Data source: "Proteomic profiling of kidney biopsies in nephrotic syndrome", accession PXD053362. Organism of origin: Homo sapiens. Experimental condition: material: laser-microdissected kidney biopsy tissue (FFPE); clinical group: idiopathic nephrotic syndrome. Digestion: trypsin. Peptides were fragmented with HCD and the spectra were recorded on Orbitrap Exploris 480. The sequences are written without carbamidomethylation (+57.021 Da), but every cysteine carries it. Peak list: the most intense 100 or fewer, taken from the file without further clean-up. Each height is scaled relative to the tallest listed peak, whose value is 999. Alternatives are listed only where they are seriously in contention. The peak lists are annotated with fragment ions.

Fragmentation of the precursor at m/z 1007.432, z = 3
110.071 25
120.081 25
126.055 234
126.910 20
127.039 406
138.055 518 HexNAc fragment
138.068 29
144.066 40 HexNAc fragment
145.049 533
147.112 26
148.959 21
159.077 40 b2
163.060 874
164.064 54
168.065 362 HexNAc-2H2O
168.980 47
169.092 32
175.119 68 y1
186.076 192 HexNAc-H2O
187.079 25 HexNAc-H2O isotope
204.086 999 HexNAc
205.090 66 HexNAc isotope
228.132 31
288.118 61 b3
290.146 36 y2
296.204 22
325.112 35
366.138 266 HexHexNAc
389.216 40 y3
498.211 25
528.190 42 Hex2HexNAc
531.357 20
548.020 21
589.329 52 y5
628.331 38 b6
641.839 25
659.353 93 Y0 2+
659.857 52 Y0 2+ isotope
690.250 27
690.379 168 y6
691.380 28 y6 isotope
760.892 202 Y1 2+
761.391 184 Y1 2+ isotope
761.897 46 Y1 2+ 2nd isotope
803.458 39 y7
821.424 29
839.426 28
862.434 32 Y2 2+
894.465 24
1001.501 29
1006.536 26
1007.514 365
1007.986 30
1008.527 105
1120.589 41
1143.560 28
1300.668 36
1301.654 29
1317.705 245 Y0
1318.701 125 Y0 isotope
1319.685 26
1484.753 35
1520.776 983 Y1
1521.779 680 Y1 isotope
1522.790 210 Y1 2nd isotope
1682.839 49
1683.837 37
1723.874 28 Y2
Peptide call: TGEIN(HexNAc2Hex8)ITSIVDR
Probability: 90%
Modifications: an N-glycan of composition HexNAc2Hex8 on N5; Calculated mass: 3019.2749 Da; Protein: Desmoglein-1 (DSG1, Q02413); Taxon: Homo sapiens; Residues the ladder does not order: T1-G2, I4-N5, S8-I9